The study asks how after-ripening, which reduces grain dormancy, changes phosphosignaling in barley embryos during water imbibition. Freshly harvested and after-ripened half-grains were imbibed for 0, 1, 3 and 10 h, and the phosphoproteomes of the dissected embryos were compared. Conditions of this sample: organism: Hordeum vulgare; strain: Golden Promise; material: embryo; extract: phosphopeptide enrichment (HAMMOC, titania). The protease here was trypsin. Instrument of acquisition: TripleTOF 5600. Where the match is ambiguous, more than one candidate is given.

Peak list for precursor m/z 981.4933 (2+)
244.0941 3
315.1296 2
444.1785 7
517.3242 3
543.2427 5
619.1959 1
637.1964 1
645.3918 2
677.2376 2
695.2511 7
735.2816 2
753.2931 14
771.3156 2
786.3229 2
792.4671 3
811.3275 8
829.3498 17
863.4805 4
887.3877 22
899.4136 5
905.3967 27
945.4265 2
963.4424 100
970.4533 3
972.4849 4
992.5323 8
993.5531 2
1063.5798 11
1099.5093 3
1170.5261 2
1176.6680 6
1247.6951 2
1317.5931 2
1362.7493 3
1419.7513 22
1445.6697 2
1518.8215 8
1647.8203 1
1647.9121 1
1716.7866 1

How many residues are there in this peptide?
The peptide is 19 residues long.

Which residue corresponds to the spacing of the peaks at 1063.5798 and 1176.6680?
The observed gap, 113.0882, agrees with the residue mass of leucine or isoleucine (L/I), 113.0841.

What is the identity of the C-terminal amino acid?
Lysine, K.

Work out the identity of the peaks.
y5 at 517.3242, y6 at 645.3918, y7 at 792.4671, y9 at 992.5323, y10 at 1063.5798, y11 at 1176.6680, y12 at 1247.6951, y13 at 1362.7493, y14 at 1419.7513, y15 at 1518.8215, b2 at 244.0941, b3 at 315.1296, b4 at 444.1785, b5 at 543.2427, b8 at 786.3229, b9 at 899.4136, b10 at 970.4533, b11 at 1099.5093, b12 at 1170.5261, b13 at 1317.5931, b14 at 1445.6697, b17 at 1716.7866, parent-H2O^2 at 972.4849

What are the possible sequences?
NEAEVGDALAEAFQTGLVK
Conf.: near certain

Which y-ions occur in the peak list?
y5, y6, y7, y9, y10, y11, y12, y13, y14 and y15.